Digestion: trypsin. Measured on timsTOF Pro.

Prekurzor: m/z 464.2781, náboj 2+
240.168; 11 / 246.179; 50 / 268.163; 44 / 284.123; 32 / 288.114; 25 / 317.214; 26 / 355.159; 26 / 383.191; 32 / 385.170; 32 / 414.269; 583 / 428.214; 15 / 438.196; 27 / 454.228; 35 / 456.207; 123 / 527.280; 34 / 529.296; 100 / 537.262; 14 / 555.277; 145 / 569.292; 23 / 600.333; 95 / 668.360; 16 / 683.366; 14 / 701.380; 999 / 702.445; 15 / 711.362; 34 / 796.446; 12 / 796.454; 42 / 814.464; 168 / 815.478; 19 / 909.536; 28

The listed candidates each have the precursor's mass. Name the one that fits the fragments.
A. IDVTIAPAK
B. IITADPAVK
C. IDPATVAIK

Which one? B, IITADPAVK.

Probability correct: 99%
What each peak is: {"246.179": "y2", "268.163": "int. PAV", "284.123": "int. ADP", "317.214": "y3", "355.159": "int. ADPA", "383.191": "int. DPAV", "385.170": "int. TADP", "414.269": "y4", "529.296": "y5", "600.333": "y6", "683.366": "y7-18", "701.380": "y7", "796.454": "y8-18", "814.464": "y8"}